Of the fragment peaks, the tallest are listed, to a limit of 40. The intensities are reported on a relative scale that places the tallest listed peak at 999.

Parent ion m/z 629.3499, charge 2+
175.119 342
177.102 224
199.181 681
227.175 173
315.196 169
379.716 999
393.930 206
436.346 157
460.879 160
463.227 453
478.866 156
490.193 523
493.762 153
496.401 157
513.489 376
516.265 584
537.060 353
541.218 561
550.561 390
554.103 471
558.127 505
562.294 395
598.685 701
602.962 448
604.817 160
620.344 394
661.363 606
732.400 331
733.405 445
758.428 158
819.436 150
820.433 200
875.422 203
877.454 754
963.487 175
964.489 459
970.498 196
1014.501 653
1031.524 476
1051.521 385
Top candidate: IITGDEANRLR (98%)
PTMs: none
Calculated monoisotopic mass: 1256.6837 Da
Precursor mass error: +1.2 ppm
Intensity explained: 32%
Protein: WD40 domain-containing protein (SS50377_18519, V6LCP2)
Position in protein: 1653-1663
Residues whose order the peaks leave open: T3-D5, A7-R9
What each peak is: y6^2 (379.716) | a2 (199.181) | y9-17 (1014.501) | y9^2 (516.265) | y9 (1031.524) | precursor-18^2 (620.344) | y1 (175.119) | b9 (970.498) | b2 (227.175) | y5^2 (315.196) | y6 (758.428)

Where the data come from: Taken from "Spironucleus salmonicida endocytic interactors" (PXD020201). The biological source of the sample is Spironucleus salmonicida. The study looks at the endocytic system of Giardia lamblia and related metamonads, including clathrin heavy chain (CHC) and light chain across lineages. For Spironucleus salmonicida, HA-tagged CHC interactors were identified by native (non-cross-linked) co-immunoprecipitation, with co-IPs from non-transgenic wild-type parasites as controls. Recorded for this sample: extract: native anti-HA co-immunoprecipitation eluate. Proteolysis: trypsin. Acquired on Orbitrap Fusion Lumos.